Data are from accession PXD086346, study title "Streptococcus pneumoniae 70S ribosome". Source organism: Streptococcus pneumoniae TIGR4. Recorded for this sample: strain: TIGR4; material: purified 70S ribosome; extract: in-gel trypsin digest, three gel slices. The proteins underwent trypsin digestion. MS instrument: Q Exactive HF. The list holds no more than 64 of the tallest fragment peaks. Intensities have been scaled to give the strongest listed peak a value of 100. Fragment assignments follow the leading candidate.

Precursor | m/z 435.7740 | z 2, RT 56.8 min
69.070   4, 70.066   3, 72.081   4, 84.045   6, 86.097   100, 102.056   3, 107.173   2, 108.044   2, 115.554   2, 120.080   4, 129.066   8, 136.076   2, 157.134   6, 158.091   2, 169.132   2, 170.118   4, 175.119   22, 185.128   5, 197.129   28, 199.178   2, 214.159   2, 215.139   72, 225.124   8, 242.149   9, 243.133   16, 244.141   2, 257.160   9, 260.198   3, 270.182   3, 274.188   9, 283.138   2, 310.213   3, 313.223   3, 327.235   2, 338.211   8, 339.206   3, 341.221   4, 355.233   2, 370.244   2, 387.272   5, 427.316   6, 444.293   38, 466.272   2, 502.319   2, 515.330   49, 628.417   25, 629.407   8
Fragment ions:
- y1 +R, 175.119
- y2 +V, 274.188
- y3 +L, 387.272
- y4 +G, 444.293
- y5 +A, 515.330
- y6 +I, 628.417
- b2 +EI, 243.133
- y1-NH3, 158.091
- y2-NH3, 257.160
- y3-NH3, 370.244
- b2-H2O, 225.124
- b3-H2O, 338.211
- a1, 102.056
- a2, 215.139
- internal AG, 129.066
- internal IA-CO, 157.134
- internal IA, 185.128
- internal IAG, 242.149
- internal GLV, 270.182
- internal AGLV, 341.221
- internal IIAG, 355.233
- V immonium, 72.081
- E-H2O immonium, 84.045
- L/I immonium, 86.097
Peptide candidates:
- EIIAGLVR 0.99
PTMs: none
Chemical formula: C39H71N11O11
Precursor mass error: -0.0 ppm
Backbone bonds with an ion: 6 of 7
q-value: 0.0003
Protein match: Polyribonucleotide nucleotidyltransferase (pnp, Q97S28)
Protein positions: 613-620
Taxon: Streptococcus pneumoniae
Residues whose order the peaks leave open: E1-I2